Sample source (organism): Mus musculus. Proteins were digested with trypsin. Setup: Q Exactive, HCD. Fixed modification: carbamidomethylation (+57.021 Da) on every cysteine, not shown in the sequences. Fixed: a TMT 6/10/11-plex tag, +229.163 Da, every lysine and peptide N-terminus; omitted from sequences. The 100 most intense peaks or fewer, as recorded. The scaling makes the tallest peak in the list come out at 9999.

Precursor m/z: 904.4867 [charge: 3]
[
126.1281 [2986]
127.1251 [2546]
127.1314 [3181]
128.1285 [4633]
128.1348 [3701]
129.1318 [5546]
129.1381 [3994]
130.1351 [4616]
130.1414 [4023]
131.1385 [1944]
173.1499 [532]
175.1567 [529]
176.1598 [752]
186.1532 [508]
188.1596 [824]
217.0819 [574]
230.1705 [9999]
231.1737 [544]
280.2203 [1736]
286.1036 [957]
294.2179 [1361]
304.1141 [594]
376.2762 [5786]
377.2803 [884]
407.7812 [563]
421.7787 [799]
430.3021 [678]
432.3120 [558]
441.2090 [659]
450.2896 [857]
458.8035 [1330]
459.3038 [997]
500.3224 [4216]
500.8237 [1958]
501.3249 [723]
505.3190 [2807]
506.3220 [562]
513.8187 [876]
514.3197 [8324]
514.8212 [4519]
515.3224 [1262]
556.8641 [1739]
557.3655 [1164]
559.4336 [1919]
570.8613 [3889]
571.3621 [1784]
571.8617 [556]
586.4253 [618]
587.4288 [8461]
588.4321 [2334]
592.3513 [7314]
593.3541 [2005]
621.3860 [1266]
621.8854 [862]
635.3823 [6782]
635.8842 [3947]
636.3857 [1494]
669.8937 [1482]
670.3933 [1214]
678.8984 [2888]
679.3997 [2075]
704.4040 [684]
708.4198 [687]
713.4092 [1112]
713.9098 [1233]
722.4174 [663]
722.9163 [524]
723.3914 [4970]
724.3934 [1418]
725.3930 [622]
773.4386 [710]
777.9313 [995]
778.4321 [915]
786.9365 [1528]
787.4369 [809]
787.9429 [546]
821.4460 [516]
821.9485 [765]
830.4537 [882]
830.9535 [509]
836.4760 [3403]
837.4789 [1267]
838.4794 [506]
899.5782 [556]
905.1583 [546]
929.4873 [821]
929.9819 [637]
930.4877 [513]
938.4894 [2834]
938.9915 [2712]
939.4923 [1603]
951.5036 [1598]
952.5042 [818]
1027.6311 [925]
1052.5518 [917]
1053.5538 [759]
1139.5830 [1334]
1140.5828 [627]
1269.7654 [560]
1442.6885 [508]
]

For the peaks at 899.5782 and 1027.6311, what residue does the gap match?
That is a gap of 128.0529, so it matches glutamine (Q) (residue mass 128.0586).

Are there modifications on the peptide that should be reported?
No reportable modification.

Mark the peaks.
376.2762 is y(1) | 505.3190 is y(2) | 592.3513 is y(3) | 723.3914 is y(4) | 836.4760 is y(5) | 951.5036 is y(6) | 1052.5518 is y(7) | 1139.5830 is y(8) | 1442.6885 is y(11) | 587.4288 is b(1) | 294.2179 is b(1)(2+) | 421.7787 is b(4)(2+) | 899.5782 is b(5) | 450.2896 is b(5)(2+) | 1027.6311 is b(6) | 514.3197 is b(6)(2+) | 570.8613 is b(7)(2+) | 1269.7654 is b(8) | 635.3823 is b(8)(2+) | 678.8984 is b(9)(2+) | 722.4174 is b(10)(2+) | 786.9365 is b(11)(2+) | 830.4537 is b(12)(2+) | 938.4894 is b(14)(2+) | 669.8937 is b(9)-H2O(2+) | 713.4092 is b(10)-H2O(2+) | 777.9313 is b(11)-H2O(2+) | 821.4460 is b(12)-H2O(2+) | 929.4873 is b(14)-H2O(2+) | 559.4336 is a(1) | 217.0819 is int(ES) | 286.1036 is int(ESS-H2O) | 304.1141 is int(ESS) | 441.2090 is int(PGTGQ) | 230.1705 is whole tag | 126.1281 is tag reporter | 127.1251 is tag reporter | 127.1314 is tag reporter | 128.1285 is tag reporter | 128.1348 is tag reporter | 129.1318 is tag reporter | 129.1381 is tag reporter | 130.1351 is tag reporter | 130.1414 is tag reporter | 131.1385 is tag reporter | 231.1737 is whole tag+i | 377.2803 is y(1)+i | 506.3220 is y(2)+i | 514.8212 is b(6)(2+)+i | 515.3224 is b(6)(2+)+2i | 571.3621 is b(7)(2+)+i | 571.8617 is b(7)(2+)+2i | 588.4321 is b(1)+i | 593.3541 is y(3)+i | 635.8842 is b(8)(2+)+i | 636.3857 is b(8)(2+)+2i | 670.3933 is b(9)-H2O(2+)+i | 679.3997 is b(9)(2+)+i | 713.9098 is b(10)-H2O(2+)+i | 722.9163 is b(10)(2+)+i | 724.3934 is y(4)+i | 725.3930 is y(4)+2i | 778.4321 is b(11)-H2O(2+)+i | 787.4369 is b(11)(2+)+i | 787.9429 is b(11)(2+)+2i | 821.9485 is b(12)-H2O(2+)+i | 830.9535 is b(12)(2+)+i | 837.4789 is y(5)+i | 838.4794 is y(5)+2i | 929.9819 is b(14)-H2O(2+)+i | 930.4877 is b(14)-H2O(2+)+2i | 938.9915 is b(14)(2+)+i | 939.4923 is b(14)(2+)+2i | 952.5042 is y(6)+i | 1053.5538 is y(7)+i | 1140.5828 is y(8)+i

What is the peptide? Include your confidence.
KPGTGQLESSESTDLMSEK
Certainty: 0.99

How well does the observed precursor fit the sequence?
By calculation the m/z is 904.4841, which means an error of +2.9 ppm.

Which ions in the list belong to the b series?
b1, b4, b5, b6, b7, b8, b9, b10, b11, b12 and b14.